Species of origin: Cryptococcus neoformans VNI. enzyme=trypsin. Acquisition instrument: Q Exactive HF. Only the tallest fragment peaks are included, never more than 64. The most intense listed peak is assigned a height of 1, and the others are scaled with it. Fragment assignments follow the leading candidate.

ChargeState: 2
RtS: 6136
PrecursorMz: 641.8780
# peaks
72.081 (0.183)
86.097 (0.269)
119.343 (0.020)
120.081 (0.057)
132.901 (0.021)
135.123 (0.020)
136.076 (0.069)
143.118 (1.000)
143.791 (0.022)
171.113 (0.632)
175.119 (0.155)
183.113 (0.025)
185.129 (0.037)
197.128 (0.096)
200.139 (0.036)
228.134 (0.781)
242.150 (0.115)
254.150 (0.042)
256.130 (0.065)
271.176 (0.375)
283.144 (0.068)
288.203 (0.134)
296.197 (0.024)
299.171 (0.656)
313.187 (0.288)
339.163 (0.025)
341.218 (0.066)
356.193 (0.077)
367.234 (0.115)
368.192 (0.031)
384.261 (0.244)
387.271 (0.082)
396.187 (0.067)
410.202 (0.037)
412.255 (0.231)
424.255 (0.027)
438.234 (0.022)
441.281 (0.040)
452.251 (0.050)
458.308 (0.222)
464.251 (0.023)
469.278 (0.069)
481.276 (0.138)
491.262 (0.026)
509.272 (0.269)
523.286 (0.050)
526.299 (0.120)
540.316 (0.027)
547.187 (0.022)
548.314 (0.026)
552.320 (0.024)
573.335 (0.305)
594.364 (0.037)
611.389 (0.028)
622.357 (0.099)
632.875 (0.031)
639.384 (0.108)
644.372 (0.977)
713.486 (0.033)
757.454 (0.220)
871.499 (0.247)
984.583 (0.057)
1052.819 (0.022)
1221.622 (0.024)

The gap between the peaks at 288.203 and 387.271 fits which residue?
The distance between the peaks is 99.068, which fits the residue mass of valine (V), 99.068.

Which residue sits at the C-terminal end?
That is arginine (R).

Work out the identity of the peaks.
175.119 is y1 +R, 288.203 is y2 +L, 387.271 is y3 +V, 458.308 is y4 +A, 573.335 is y5 +D, 644.372 is y6 +A, 757.454 is y7 +I, 871.499 is y8 +N, 984.583 is y9 +L, 171.113 is b2 +AV, 228.134 is b3 +G, 299.171 is b4 +A, 412.255 is b5 +L, 526.299 is b6 +N, 639.384 is b7 +I, 271.176 is y2-NH3, 441.281 is y4-NH3, 548.314 is y11-NH3^2+, 509.272 is b6-NH3, 622.357 is b7-NH3, 143.118 is a2, 200.139 is a3, 384.261 is a5, 611.389 is a7, 632.875 is precursor-H2O^2+, 185.129 is internal AL, 242.150 is internal GAL, 341.218 is internal LNI, 356.193 is internal GALN, 72.081 is Imm-V, 86.097 is Imm-L/I

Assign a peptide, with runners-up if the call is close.
#1 AVGALNIADAVLR (0.99)

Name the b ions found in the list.
b2, b3, b4, b5, b6 and b7.